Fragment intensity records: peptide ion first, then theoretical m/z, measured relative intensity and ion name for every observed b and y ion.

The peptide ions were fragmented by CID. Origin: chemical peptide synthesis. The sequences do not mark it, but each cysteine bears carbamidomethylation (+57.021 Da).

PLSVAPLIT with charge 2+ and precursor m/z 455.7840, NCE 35
211.144=4 = b2
233.150=12 = y2
346.234=2 = y3
397.245=76 = b4
443.286=56 = y4
468.282=46 = b5
514.324=8 = y5
565.334=4 = b6
678.419=58 = b7
791.503=100 = b8

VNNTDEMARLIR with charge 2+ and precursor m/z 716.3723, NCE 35
214.119=2 = b2
288.203=4 = y2
328.162=2 = b3
380.237=12 = y6++
401.287=10 = y3
429.209=2 = b4
444.758=100 = y7++
502.271=7 = y8++
516.232=3 = b9++
544.236=7 = b5
552.795=8 = y9++
557.388=4 = y4
572.774=2 = b10++
609.817=13 = y10++
628.425=4 = y5
629.316=2 = b11++
666.838=11 = y11++
673.279=4 = b6
759.466=15 = y6
875.356=1 = b8
888.508=19 = y7
1003.535=4 = y8
1031.458=11 = b9
1104.583=1 = y9
1144.542=7 = b10
1257.626=41 = b11

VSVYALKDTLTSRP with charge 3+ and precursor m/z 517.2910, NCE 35
187.108=8 = b2
230.629=4 = y4++
272.172=3 = y2
286.176=4 = b3
287.171=1 = y5++
359.204=13 = y3
381.231=5 = b7++
395.209=4 = y7++
438.745=24 = b8++
449.239=15 = b4
459.256=16 = y8++
460.251=100 = y4
489.269=33 = b9++
545.811=49 = b10++
551.317=15 = y10++
573.336=8 = y5
596.335=8 = b11++
633.361=53 = b6
639.851=1 = b12++
674.383=10 = y6
682.383=56 = y12++
717.901=55 = b13++
725.899=24 = y13++
761.456=1 = b7
789.410=4 = y7
876.483=3 = b8
917.505=2 = y8
977.530=7 = b9
1090.614=1 = b10

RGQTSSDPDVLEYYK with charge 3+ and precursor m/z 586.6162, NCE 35
265.638=3 = b5++
310.176=5 = y2
342.188=3 = b3
358.187=16 = y5++
366.667=11 = b7++
407.721=5 = y6++
415.194=4 = b8++
443.236=6 = b4
472.707=6 = b9++
473.239=15 = y3
513.761=100 = y8++
522.241=42 = b10++
530.268=10 = b5
571.274=14 = y9++
578.783=16 = b11++
602.282=26 = y4
614.790=5 = y10++
617.300=7 = b6
643.305=17 = b12++
658.306=2 = y11++
715.366=48 = y5
724.836=7 = b13++
732.327=59 = b7
806.368=16 = b14++
814.435=14 = y6
929.461=5 = y7
944.407=11 = b9
1026.514=22 = y8
1043.475=5 = b10
1141.541=1 = y9
1228.573=2 = y10

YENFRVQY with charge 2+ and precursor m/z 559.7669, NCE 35
182.081=13 = y1
293.113=55 = b2
310.140=8 = y2
405.201=4 = b6++
407.156=9 = b3
409.208=9 = y3
413.714=16 = y6++
469.230=100 = b7++
478.235=4 = y7++
565.309=11 = y4
710.326=21 = b5
712.378=18 = y5
809.394=34 = b6
826.421=92 = y6
937.453=40 = b7
955.463=5 = y7

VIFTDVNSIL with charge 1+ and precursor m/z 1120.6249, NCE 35
461.276=2 = b4
545.329=1 = y5
576.303=7 = b5
660.356=2 = y6
675.371=12 = b6
789.414=6 = b7
876.446=25 = b8
908.472=7 = y8
989.530=100 = b9